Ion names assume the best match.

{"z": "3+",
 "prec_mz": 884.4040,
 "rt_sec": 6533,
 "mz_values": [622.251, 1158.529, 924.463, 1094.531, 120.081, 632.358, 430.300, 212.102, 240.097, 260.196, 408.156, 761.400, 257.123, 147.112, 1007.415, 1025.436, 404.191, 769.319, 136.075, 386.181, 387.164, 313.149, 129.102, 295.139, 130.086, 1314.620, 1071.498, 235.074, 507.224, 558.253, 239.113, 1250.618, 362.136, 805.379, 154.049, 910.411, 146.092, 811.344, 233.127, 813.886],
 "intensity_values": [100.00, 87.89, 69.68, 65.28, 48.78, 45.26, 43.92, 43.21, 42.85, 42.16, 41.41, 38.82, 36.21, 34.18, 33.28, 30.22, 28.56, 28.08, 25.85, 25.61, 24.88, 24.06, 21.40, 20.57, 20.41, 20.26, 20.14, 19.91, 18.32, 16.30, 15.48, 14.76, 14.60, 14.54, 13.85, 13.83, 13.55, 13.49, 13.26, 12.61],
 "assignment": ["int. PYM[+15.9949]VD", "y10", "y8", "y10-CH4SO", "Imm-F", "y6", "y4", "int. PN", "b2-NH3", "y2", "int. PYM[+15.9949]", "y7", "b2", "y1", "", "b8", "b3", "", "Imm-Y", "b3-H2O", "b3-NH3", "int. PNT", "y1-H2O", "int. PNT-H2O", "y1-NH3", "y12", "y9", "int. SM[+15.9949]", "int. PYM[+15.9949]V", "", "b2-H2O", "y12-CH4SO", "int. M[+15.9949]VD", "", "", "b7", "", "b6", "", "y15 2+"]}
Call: QQFPYM[+15.9949]VDPNTGVSM[+15.9949]YESDGIIK
Certainty: 0.99
PTMs: oxidation on M6 and oxidation on M15; Theoretical neutral mass: 2650.1931 Da; Bond coverage: 14 of 22; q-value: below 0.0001; Order not shown by the fragments: P4-M6, P9-T11, G12-V13, S18-D19, G20-I21

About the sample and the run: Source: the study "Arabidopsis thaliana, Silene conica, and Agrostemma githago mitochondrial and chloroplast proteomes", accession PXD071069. Conditions of this sample: organism: Arabidopsis thaliana; strain: Col-0; material: purified chloroplasts from rosette leaves; time: about 9 weeks after sowing; medium: potting mix, short day (10 h light); extract: PreOmics iST lysis, S-trap tryptic digest. Proteolysis: trypsin. Acquisition: HCD on Q Exactive HF.